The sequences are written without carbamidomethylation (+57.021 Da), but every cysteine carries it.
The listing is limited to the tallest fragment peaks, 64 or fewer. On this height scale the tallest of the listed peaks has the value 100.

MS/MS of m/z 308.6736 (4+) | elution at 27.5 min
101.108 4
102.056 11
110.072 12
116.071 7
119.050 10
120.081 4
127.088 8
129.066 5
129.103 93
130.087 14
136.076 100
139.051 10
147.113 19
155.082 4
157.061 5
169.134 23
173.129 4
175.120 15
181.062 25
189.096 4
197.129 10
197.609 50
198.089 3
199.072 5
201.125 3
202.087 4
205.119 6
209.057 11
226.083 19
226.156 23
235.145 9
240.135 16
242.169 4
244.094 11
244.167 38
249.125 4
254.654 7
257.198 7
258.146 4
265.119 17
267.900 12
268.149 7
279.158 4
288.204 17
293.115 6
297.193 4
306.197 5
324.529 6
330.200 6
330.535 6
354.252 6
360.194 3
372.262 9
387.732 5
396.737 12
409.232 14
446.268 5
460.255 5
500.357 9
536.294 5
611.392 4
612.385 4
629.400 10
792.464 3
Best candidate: ENPVYEKKPK (0.99)
Mods: none | Formula: C56H90N14O17 | Bond coverage: 8 of 9 | Measured neutral mass: 1230.665 Da | Order not shown by the fragments: E1-N2
Assigned peaks: 101.108 (imm. K) | 102.056 (a1) | 129.103 (y1-H2O) | 130.087 (y1-NH3) | 136.076 (imm. Y) | 147.113 (y1) | 226.083 (b2-H2O) | 226.156 (y2-H2O) | 242.169 (y4-NH3²⁺) | 244.094 (b2) | 244.167 (y2) | 306.197 (y5-H2O²⁺) | 330.200 (y8³⁺) | 330.535 (y8³⁺ iso1) | 354.252 (y3-H2O) | 360.194 (PVY internal) | 372.262 (y3) | 387.732 (y6-H2O²⁺) | 396.737 (y6²⁺) | 446.268 (y7²⁺) | 500.357 (y4) | 611.392 (y5-H2O) | 629.400 (y5) | 792.464 (y6)

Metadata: Origin (species): Homo sapiens. Experimental condition: material: cell line; strain: OVCA433. For digestion, trypsin was used. The method of fragmentation was HCD.